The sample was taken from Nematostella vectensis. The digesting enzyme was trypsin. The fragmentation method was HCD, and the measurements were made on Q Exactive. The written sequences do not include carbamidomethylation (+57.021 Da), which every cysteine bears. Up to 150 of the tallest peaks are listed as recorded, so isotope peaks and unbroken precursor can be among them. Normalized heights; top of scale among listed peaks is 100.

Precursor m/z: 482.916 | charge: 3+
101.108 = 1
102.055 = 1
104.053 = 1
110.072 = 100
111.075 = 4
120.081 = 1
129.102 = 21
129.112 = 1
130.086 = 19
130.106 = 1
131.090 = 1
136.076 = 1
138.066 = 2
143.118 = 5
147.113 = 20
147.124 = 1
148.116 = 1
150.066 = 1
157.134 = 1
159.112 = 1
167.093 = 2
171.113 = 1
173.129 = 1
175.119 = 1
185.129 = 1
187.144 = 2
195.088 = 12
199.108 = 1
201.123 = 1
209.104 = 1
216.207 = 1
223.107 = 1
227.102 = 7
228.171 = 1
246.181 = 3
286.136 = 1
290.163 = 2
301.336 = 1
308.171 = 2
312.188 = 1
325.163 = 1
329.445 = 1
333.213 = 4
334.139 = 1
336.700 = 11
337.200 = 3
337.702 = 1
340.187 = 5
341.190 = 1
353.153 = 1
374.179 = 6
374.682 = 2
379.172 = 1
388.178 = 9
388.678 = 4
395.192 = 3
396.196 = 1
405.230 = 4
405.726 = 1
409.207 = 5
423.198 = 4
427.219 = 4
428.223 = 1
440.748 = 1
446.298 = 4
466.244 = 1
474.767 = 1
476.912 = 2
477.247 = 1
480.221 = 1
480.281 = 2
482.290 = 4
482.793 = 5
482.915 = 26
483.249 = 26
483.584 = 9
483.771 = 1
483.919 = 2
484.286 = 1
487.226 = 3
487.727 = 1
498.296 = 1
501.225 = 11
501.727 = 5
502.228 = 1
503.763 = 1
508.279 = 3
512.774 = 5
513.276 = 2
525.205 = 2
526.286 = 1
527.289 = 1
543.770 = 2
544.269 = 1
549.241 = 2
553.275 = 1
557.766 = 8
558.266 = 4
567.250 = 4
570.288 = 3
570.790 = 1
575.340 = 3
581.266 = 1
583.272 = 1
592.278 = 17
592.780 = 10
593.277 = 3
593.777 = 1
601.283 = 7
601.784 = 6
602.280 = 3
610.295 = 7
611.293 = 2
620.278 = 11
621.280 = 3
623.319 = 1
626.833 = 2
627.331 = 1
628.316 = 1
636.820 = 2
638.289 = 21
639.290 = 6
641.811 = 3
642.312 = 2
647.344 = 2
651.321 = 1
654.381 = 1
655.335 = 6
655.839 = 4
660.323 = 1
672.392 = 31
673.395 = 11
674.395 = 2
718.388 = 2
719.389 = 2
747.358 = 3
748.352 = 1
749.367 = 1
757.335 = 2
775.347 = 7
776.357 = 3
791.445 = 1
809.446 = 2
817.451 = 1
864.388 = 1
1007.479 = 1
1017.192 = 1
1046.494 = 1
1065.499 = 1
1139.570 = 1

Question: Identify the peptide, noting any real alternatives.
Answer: HGIN[+0.9840]GSAHPELSVK
Est. probability: 0.99

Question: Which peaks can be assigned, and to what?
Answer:
- immonium K, 101.108
- immonium E, 102.055
- immonium H, 110.072
- immonium H M+1, 111.075
- y1-H2O, 129.102
- y1-NH3, 130.086
- y1-H2O M+1, 130.106
- y1-NH3 M+1, 131.090
- GI-CO internal, 143.118
- y1, 147.113
- y1 M+1, 148.116
- a2, 167.093
- GI internal, 171.113
- LS-CO internal, 173.129
- b2, 195.088
- PE-CO internal, 199.108
- LS internal, 201.123
- AH internal, 209.104
- PE internal, 227.102
- y2-H2O, 228.171
- y2, 246.181
- b3-H2O, 290.163
- b3, 308.171
- y3, 333.213
- y6++, 336.700
- y6++ M+1, 337.200
- y6++ M+2, 337.702
- PEL internal, 340.187
- PEL internal M+1, 341.190
- b8-H2O++, 379.172
- b8++, 388.178
- b8++ M+1, 388.678
- y7++, 405.230
- b4, 423.198
- PELS internal, 427.219
- PELS internal M+1, 428.223
- y8++, 440.748
- y4, 446.298
- precursor-H2O+++, 476.912
- HPEL internal, 477.247
- b5, 480.221
- precursor+++, 482.915
- precursor+++ M+1, 483.249
- precursor+++ M+2, 483.584
- precursor+++ M+3, 483.919
- b10++, 501.225
- b10++ M+1, 501.727
- b10++ M+2, 502.228
- y10++, 512.774
- y10++ M+1, 513.276
- PELSV internal, 526.286
- PELSV internal M+1, 527.289
- b6-H2O, 549.241
- b11++, 557.766
- b11++ M+1, 558.266
- b6, 567.250
- y11++, 570.288
- y11++ M+1, 570.790
- y5, 575.340
- b12-H2O++, 592.278
- b12-H2O++ M+1, 592.780
- b12-H2O++ M+2, 593.277
- b12-H2O++ M+3, 593.777
- b12++, 601.283
- b12++ M+1, 601.784
- b12++ M+2, 602.280
- a7, 610.295
- a7 M+1, 611.293
- b7-H2O, 620.278
- b7-H2O M+1, 621.280
- y12++, 626.833
- y12++ M+1, 627.331
- b7, 638.289
- b7 M+1, 639.290
- b13-H2O++, 641.811
- b13-H2O++ M+1, 642.312
- y6-H2O, 654.381
- y13++, 655.335
- y13++ M+1, 655.839
- y6, 672.392
- y6 M+1, 673.395
- y6 M+2, 674.395
- b8-H2O, 757.335
- b8, 775.347
- b8 M+1, 776.357
- y7-H2O, 791.445
- y7, 809.446
- y11, 1139.570

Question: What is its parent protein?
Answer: Programmed cell death protein 4 (NEMVEDRAFT_v1g233387, A7SMV1), residues 52 to 65.

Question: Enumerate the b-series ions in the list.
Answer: b2, b3, b4, b5, b6, b7, b8, b10, b11 and b12.

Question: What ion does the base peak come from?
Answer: m/z: 110.072 | Ion: immonium H | Description: the immonium ion of histidine

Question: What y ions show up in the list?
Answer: y1, y2, y3, y4, y5, y6, y7, y8, y10, y11, y12 and y13.